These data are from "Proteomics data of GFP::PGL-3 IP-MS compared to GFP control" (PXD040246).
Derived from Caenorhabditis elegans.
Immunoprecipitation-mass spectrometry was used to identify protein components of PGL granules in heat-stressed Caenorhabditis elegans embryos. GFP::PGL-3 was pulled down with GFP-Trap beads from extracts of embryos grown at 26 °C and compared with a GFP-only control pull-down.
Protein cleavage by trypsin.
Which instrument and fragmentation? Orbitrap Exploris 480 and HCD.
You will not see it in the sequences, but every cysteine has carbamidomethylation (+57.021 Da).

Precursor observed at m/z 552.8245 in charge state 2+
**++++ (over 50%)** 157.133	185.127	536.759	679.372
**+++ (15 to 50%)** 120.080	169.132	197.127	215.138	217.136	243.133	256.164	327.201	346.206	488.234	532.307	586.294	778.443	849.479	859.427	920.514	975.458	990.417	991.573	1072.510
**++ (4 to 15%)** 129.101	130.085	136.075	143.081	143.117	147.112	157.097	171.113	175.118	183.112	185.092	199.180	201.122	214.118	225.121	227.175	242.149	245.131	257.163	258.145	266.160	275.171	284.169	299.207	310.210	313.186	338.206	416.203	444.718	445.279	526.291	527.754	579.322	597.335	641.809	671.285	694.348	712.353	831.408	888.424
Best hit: LAAAVFSVAQK
Posterior probability: 99%
Other contenders: none close
Molecular formula: C51H85N13O14 | Mass error: +0.5 ppm | Protein: Mitochondrial sorting homolog (mspn-1, P54815) | Measured neutral mass: 1103.634 Da | Residues whose order the peaks leave open: L1-A2
Interpreted peaks: 120.080 [imm. F]; 129.101 [y1-H2O+]; 130.085 [y1-NH3+]; 147.112 [y1+]; 157.133 [a2+]; 185.127 [b2+]; 214.118 [int. AAA]; 242.149 [int. AAV]; 256.164 [b3+]; 258.145 [y2-NH3+]; 275.171 [y2+]; 299.207 [a4+]; 313.186 [int. AAAV]; 327.201 [b4+]; 346.206 [y3+]; 445.279 [y4+]; 532.307 [y5+]; 679.372 [y6+]; 778.443 [y7+]; 849.479 [y8+]; 920.514 [y9+]